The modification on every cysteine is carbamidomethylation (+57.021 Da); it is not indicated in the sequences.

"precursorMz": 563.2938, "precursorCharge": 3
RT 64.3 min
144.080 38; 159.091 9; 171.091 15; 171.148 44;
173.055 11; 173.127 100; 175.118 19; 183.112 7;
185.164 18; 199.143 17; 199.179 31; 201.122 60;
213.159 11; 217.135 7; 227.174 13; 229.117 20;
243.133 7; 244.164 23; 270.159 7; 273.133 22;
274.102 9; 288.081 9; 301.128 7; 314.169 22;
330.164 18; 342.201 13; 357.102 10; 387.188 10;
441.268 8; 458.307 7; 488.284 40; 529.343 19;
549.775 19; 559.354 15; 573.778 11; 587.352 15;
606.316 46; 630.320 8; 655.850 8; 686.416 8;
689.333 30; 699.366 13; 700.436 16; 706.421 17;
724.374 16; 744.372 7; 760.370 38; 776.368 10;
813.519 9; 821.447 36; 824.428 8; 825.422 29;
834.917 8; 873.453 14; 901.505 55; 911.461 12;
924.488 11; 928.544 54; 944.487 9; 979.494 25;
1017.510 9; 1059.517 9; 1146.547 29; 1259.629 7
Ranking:
* SLEVISDALAGFNHSK, probability 99%
Elemental formula: C74H118N20O25
Theoretical neutral mass: 1686.8577 Da
Mass error: +1.1 ppm
Bonds covered: 9 of 15
Measured neutral mass: 1686.860 Da
Residues whose order the peaks leave open: S1-L2, G11-K16
Peak assignments: 173.127 [a2+]; 183.112 [b2-H2O+]; 201.122 [b2+]; 274.102 [internal SDA]; 330.164 [b3+]; 342.201 [internal LEV]; 387.188 [internal ISDA]; 573.778 [y11++]; 630.320 [y12++]; 689.333 [y6+]; 744.372 [b7+]; 760.370 [y7+]; 873.453 [y8+]; 944.487 [y9+]; 1059.517 [y10+]; 1146.547 [y11+]; 1259.629 [y12+]

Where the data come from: Conditions of this sample: organism: mouse gut microbiome with Escherichia coli spike-in; material: feces peptides spiked with E. coli peptides; treatment: 13C-labeled E. coli peptide spike-in; dose: 50 atom% 13C. Proteolytic enzyme: trypsin. Instrument: Orbitrap Fusion; fragmentation: HCD.